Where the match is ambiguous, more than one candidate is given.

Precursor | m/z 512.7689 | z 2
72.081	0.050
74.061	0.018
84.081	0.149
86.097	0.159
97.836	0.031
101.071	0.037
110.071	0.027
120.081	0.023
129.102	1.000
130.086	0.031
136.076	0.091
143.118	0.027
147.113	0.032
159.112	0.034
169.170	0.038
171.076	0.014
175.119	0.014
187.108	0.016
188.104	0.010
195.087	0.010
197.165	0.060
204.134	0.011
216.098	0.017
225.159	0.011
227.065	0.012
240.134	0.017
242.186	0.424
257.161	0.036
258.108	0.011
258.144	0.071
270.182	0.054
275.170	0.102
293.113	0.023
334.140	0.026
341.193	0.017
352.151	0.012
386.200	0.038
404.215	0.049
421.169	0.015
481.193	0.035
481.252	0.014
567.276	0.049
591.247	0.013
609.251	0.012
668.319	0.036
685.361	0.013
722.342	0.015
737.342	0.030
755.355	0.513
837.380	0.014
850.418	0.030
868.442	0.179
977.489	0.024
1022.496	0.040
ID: [+57.0215]-VLSTYEQK
Est. probability: 85%
Close rivals: other 15%
Modified residues: carbamidomethylation on the N-terminus
Molecular formula: C45H73N11O16
Explained intensity: 86%
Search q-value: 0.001
Order not fixed by the main ion series: none
Peak identities:
72.081	0.050 = imm V
74.061	0.018 = imm T
84.081	0.149 = imm K-NH3
86.097	0.159 = imm L/I
97.836	0.031 = unknown
101.071	0.037 = imm Q
110.071	0.027 = unknown
120.081	0.023 = unknown
129.102	1.000 = a1
130.086	0.031 = y1-NH3
136.076	0.091 = imm Y
143.118	0.027 = unknown
147.113	0.032 = y1
159.112	0.034 = unknown
169.170	0.038 = unknown
171.076	0.014 = unknown
175.119	0.014 = unknown
187.108	0.016 = unknown
188.104	0.010 = unknown
195.087	0.010 = unknown
197.165	0.060 = unknown
204.134	0.011 = unknown
216.098	0.017 = unknown
225.159	0.011 = unknown
227.065	0.012 = unknown
240.134	0.017 = unknown
242.186	0.424 = a2
257.161	0.036 = y2-H2O
258.108	0.011 = EQ internal
258.144	0.071 = y2-NH3
270.182	0.054 = b2
275.170	0.102 = y2
293.113	0.023 = YE internal
334.140	0.026 = STY-H2O internal
341.193	0.017 = unknown
352.151	0.012 = STY internal
386.200	0.038 = y3-H2O
404.215	0.049 = y3
421.169	0.015 = YEQ internal
481.193	0.035 = STYE internal
481.252	0.014 = unknown
567.276	0.049 = y4
591.247	0.013 = unknown
609.251	0.012 = unknown
668.319	0.036 = y5
685.361	0.013 = unknown
722.342	0.015 = unknown
737.342	0.030 = y6-H2O
755.355	0.513 = y6
837.380	0.014 = unknown
850.418	0.030 = y7-H2O
868.442	0.179 = y7
977.489	0.024 = unknown
1022.496	0.040 = unknown

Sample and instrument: Organism: Flavobacterium johnsoniae. Sample details: strain: CJ1827 (streptomycin-resistant derivative of ATCC 17061); material: cell lysate; medium: Casitone Yeast Extract (CYE); extract: anti-GFP co-immunoprecipitation after DSSO cross-linking. Enzyme used for proteolysis: trypsin. MS/MS acquired on Q Exactive Plus. The peak lists were processed by MaxQuant, which moves fragments of known charge to their 1+ m/z.